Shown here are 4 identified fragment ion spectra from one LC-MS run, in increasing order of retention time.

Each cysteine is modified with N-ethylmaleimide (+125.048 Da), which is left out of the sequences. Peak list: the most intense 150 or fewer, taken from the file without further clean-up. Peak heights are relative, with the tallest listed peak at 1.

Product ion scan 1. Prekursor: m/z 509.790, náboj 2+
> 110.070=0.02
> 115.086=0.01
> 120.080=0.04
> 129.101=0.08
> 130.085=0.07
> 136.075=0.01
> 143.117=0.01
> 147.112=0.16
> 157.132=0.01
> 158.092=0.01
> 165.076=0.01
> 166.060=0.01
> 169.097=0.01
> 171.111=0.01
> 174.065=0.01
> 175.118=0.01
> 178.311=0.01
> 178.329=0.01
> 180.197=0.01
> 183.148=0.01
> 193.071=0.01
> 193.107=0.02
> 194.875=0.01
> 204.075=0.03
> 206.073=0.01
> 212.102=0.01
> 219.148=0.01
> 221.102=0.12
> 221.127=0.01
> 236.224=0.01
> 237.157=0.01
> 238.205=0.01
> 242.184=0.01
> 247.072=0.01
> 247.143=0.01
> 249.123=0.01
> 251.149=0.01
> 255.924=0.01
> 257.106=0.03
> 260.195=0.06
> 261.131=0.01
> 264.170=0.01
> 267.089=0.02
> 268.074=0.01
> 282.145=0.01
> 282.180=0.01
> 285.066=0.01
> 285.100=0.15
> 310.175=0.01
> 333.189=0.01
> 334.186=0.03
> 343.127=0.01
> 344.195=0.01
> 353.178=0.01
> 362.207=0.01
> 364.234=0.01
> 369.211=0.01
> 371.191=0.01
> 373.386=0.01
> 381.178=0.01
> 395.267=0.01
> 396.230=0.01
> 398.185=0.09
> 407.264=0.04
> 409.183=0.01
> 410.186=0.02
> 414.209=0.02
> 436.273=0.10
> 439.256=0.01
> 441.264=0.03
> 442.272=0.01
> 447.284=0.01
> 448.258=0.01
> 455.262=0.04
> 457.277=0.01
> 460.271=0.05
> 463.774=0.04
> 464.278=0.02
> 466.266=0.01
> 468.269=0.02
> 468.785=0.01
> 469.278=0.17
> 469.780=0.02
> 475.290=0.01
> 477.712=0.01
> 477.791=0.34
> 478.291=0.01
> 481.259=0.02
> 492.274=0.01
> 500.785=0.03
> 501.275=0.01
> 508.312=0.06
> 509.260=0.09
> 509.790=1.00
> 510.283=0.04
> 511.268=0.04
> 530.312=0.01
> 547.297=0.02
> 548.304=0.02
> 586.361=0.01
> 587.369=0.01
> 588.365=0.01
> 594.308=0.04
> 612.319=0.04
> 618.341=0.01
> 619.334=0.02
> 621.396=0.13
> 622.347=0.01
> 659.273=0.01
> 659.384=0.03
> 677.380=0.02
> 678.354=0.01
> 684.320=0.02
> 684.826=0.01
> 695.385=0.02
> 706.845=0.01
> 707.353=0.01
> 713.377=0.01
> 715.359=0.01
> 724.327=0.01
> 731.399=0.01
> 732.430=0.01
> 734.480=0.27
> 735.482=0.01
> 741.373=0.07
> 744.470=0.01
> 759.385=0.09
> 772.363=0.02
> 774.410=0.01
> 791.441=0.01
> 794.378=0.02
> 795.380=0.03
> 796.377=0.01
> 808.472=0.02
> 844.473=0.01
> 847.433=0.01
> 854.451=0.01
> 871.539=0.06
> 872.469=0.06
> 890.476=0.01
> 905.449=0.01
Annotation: 147.112 is y1 | 260.195 is y2 | 407.264 is y3 | 621.396 is y5 | 734.480 is y6 | 871.539 is y7 | 436.273 is y7++ | 285.100 is b2 | 398.185 is b3 | 612.319 is b5 | 759.385 is b6 | 872.469 is b7 | 129.101 is y1-H2O | 130.085 is y1-NH3 | 242.184 is y2-H2O | 221.102 is b2-CH4SO | 267.089 is b2-H2O | 334.186 is b3-CH4SO | 594.308 is b5-H2O | 695.385 is b6-CH4SO | 741.373 is b6-H2O | 371.191 is b6-H2O++ | 808.472 is b7-CH4SO | 854.451 is b7-H2O | 257.106 is a2 | 844.473 is a7 | 477.791 is prec-CH4SO++ | 500.785 is prec-H2O++ | 501.275 is prec-NH3++ | 509.790 is prec++ | 221.127 is int(TF-CO) | 249.123 is int(TF) | 251.149 is int(HL) | 344.195 is int(LTF-H2O) | 362.207 is int(LTF) | 364.234 is int(HLL) | 475.290 is int(LLTF) | 110.070 is imm(H) | 120.080 is imm(F) | 478.291 is prec-CH4SO++ iso1 | 735.482 is y6 iso1
Best hit: M(ox)HLLTFLK [0.99]

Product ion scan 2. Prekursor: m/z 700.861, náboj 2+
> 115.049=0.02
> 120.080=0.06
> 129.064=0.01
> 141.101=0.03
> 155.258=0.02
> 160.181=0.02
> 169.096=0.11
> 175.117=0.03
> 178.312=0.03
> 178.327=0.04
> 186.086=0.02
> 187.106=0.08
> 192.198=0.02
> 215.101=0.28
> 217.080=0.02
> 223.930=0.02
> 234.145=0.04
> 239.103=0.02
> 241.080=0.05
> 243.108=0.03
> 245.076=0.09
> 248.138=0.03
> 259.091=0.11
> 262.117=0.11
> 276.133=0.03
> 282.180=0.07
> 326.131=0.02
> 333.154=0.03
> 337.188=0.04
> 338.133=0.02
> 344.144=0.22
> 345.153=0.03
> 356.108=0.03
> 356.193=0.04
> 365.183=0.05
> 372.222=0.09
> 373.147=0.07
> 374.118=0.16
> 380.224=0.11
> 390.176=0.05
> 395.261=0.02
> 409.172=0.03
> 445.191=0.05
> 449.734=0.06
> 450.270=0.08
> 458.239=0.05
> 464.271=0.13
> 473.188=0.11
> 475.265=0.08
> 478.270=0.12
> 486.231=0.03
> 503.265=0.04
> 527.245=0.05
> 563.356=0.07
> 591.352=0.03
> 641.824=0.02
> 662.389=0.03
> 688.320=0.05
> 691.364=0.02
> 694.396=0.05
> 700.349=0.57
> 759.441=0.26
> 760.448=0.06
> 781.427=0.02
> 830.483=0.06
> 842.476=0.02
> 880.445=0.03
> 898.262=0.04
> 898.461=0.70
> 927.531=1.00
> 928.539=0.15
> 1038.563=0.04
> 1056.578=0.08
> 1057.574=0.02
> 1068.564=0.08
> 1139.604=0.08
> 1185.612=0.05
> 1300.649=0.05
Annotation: 372.222 is y4 | 688.320 is y7 | 898.461 is y9 | 449.734 is y9++ | 1068.564 is y11 | 1139.604 is y12 | 262.117 is b2 | 333.154 is b3 | 390.176 is b4 | 187.106 is y2-NH3 | 880.445 is y9-H2O | 373.147 is b4-NH3 | 486.231 is b5-NH3 | 243.108 is int(NAG) | 356.193 is int(NAGL) | 527.245 is int(PLSND) | 120.080 is imm(F)
Best hit: FNAGLPLSNDPAGK [0.90]
Likely co-fragmented peptide: VDEEPAPAIIMSK [z=2] - 215.101 is b2 | 234.145 is y2 | 344.144 is b3 | 365.183 is y3 | 473.188 is b4 | 478.270 is y4 | 591.352 is y5 | 662.389 is y6 | 759.441 is y7 | 830.483 is y8 | 927.531 is y9 | 1056.578 is y10 | 1185.612 is y11 | 1300.649 is y12

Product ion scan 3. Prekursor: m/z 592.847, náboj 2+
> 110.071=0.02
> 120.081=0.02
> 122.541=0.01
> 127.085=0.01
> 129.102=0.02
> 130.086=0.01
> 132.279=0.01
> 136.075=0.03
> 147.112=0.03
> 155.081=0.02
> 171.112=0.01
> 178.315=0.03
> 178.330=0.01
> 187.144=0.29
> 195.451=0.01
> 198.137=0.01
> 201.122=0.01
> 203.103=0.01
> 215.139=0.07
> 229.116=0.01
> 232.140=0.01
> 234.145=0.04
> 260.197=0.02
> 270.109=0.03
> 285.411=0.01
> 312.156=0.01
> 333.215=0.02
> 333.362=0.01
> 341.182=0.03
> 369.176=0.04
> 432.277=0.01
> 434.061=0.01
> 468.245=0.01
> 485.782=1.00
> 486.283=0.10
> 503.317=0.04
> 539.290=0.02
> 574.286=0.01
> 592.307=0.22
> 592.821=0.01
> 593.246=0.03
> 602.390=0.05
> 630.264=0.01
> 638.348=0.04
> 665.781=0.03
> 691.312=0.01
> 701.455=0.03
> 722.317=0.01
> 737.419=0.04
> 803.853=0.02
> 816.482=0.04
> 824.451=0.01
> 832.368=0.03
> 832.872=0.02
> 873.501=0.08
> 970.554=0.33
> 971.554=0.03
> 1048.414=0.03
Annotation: 147.112 is y1 | 234.145 is y2 | 333.215 is y3 | 432.277 is y4 | 503.317 is y5 | 602.390 is y6 | 701.455 is y7 | 816.482 is y8 | 873.501 is y9 | 970.554 is y10 | 485.782 is y10++ | 215.139 is b2 | 129.102 is y1-H2O | 130.086 is y1-NH3 | 187.144 is a2 | 127.085 is int(PG-CO) | 155.081 is int(PG) | 171.112 is int(VA) | 270.109 is int(PGD) | 369.176 is int(PGDV) | 468.245 is int(PGDVV) | 486.283 is y10++ iso1 | 971.554 is y10 iso1
Best hit: TIPGDVVAVVSK [0.99]

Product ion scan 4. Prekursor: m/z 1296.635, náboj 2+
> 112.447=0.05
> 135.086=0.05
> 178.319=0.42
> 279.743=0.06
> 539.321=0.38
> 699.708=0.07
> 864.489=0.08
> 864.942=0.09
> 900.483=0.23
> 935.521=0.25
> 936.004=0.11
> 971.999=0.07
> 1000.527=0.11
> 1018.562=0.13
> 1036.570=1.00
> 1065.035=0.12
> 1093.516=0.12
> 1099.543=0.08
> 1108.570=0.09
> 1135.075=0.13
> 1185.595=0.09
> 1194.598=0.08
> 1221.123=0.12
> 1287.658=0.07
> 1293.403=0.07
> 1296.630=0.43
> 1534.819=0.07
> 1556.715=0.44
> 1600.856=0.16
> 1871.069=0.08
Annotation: 1556.715 is y16 | 539.321 is b5 | 864.489 is b8 | 935.521 is b9 | 1036.570 is b10 | 1600.856 is b16 | 900.483 is b18++ | 936.004 is b19++ | 1000.527 is b20++ | 1065.035 is b21++ | 1108.570 is b22++ | 1194.598 is b24++ | 1018.562 is b10-H2O | 1099.543 is b22-H2O++ | 1135.075 is b23-H2O++ | 1185.595 is b24-H2O++ | 1221.123 is b25-H2O++ | 1287.658 is prec-H2O++
Best hit: KPDVVPEVATPPAEAVQAAEESATAD [0.90]

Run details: Species in the dataset: Yarrowia lipolytica and Rhodotorula toruloides. Sample conditions: strain: IFO0880; material: cells; method: label-free data-dependent acquisition, Orbitrap Fusion Lumos. Cleavage enzyme: trypsin. The spectra were recorded with HCD fragmentation.